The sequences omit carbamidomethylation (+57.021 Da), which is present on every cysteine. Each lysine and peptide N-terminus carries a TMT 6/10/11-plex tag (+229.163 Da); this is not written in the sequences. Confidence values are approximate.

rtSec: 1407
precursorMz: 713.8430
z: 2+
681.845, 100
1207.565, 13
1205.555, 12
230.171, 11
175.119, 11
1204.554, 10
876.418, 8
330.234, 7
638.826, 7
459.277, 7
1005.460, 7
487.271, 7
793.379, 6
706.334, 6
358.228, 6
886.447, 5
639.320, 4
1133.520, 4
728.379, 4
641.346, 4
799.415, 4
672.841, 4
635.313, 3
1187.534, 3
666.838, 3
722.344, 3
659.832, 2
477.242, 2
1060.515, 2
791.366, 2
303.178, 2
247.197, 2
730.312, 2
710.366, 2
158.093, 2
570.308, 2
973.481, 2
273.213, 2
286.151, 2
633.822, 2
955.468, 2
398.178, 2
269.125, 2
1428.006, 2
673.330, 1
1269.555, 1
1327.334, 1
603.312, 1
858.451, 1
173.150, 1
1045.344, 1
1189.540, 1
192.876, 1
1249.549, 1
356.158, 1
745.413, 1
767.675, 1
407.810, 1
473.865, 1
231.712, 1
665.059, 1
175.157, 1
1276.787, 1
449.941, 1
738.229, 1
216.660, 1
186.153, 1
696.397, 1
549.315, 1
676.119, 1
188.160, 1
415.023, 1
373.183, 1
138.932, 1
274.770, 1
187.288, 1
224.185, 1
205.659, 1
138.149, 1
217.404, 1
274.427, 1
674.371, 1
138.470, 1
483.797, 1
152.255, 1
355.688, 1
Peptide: QEM[Oxidation]ASASSSQR (high, 99%)
Molecular formula: C52[13C]4H96N17[15N]O23S; Calculated mass: 1425.6721 Da; Precursor error: -0.5 ppm; Intensity explained: 60%; Bonds covered: 8 of 10; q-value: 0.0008; Stretches of unproven order: A6-S7
Identified fragments:
158.093  y1-NH3
175.119  y1
230.171  intact tag
286.151  y2-NH3
303.178  y2
330.234  a1
358.228  b1
373.183  y3-NH3
459.277  a2
477.242  y4
487.271  b2
570.308  b3-CH4SO
635.313  y6
641.346  b4-CH4SO
681.845  precursor-CH4SO++
722.344  y7
728.379  b5-CH4SO
793.379  y8
799.415  b6-CH4SO
876.418  y9-CH4SO
886.447  b7-CH4SO
973.481  b8-CH4SO
1005.460  y10-CH4SO
1060.515  b9-CH4SO

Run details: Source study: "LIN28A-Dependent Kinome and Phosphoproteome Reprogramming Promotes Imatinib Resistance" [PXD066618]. The biological material was derived from Homo sapiens. SP3 cleanup, LysC/trypsin digestion, TMT-11plex labelling with pervanadate-treated pTyr booster channel; SH2-superbinder pTyr enrichment then Ti4+-IMAC pSer/pThr enrichment; high-pH reversed-phase fractionation; nanoLC C18 on a Q Exactive Plus in DDA mode. Sample conditions: material: cells; medium: IMDM with GlutaMAX and 10% fetal bovine serum; extract: pSer/pThr phosphopeptides (Ti4+-IMAC). The protein sample was treated with trypsin for digestion. Mass spectrometer: Q Exactive Plus. Fragmentation method: HCD.